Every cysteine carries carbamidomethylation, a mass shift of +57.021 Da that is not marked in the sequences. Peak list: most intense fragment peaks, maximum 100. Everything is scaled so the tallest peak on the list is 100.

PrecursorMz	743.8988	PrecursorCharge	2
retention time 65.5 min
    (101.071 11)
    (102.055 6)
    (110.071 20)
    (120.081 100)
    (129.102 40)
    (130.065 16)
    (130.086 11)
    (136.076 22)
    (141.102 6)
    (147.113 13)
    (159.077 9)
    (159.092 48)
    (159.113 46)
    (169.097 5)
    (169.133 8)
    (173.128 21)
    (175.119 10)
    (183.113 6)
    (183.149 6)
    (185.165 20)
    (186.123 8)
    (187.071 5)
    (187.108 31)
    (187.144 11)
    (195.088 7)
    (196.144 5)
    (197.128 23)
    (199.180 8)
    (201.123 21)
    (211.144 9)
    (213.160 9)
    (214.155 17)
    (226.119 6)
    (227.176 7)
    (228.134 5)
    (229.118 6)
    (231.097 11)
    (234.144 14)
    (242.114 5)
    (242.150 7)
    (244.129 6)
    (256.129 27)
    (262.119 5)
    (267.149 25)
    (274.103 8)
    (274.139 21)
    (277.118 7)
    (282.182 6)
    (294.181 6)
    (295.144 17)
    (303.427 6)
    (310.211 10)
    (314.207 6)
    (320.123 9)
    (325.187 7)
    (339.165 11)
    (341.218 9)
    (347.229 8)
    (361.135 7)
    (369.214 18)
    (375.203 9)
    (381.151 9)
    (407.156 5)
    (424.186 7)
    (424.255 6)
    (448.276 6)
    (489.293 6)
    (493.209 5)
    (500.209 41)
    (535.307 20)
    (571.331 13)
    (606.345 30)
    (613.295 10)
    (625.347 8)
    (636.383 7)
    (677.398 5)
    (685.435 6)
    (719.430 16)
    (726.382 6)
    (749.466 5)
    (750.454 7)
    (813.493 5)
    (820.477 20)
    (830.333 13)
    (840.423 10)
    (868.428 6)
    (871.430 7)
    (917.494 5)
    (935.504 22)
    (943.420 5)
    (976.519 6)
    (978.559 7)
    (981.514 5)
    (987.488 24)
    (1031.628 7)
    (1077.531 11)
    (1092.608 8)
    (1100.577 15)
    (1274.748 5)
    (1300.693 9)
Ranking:
1. SVSILFNLIHGGET (almost certain, 99%)
PTMs: none; Elemental formula: C67H107N17O21; Precursor error: +0.2 ppm; Matched intensity: 34%; Bond coverage: 8 of 13; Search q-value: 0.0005; Measured neutral mass: 1485.783 Da
Matched peaks: 102.055 y1-H2O, 110.071 immonium H, 120.081 immonium F, 159.113 a2, 169.097 b2-H2O, 187.108 b2, 231.097 y2-H2O, 256.129 b3-H2O, 274.139 b3, 314.207 int(SIL), 341.218 int(NLI), 369.214 b4-H2O, 375.203 int(LFN), 381.151 int(HGGE), 500.209 y5, 613.295 y6, 726.382 y7, 840.423 y8, 987.488 y9, 1100.577 y10, 1300.693 y12

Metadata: Proteolysis was carried out with trypsin. The peptides were measured on Q Exactive HF-X.